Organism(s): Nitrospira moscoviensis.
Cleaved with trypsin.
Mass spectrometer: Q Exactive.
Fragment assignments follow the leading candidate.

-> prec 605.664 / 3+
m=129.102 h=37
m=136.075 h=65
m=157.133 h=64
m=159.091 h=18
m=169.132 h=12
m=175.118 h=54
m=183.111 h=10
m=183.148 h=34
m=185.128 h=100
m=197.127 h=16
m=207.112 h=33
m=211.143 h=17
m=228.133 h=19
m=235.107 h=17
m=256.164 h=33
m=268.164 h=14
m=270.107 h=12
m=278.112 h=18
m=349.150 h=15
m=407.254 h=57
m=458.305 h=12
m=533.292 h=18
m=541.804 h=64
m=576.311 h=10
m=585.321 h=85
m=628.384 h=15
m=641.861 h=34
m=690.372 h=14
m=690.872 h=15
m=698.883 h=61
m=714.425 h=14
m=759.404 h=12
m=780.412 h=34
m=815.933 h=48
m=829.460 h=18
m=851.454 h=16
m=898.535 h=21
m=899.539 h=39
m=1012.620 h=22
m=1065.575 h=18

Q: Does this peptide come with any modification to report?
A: No, there is none to report.

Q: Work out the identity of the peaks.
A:
* 175.118 = y(1) +R
* 407.254 = y(7)^2+
* 541.804 = y(10)^2+ +PGD
* 585.321 = y(11)^2+ +S
* 641.861 = y(12)^2+ +L
* 698.883 = y(13)^2+ +N
* 780.412 = y(14)^2+ +Y
* 815.933 = y(15)^2+ +A
* 851.454 = y(16)^2+ +A
* 185.128 = b(2) +LA
* 256.164 = b(3) +A
* 1065.575 = y(10)-NH3
* 533.292 = y(10)-NH3^2+
* 576.311 = y(11)-H2O^2+
* 690.372 = y(13)-NH3^2+
* 157.133 = a(2)
* 207.112 = int. AY-CO
* 228.133 = int. NL
* 235.107 = int. AY
* 270.107 = int. PGD
* 278.112 = int. YN
* 349.150 = int. AYN
* 136.075 = imm Y
* 690.872 = y(13)-NH3^2+ M+1

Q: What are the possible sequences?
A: LAAYNLSPGDVQAALRR
ID confidence: high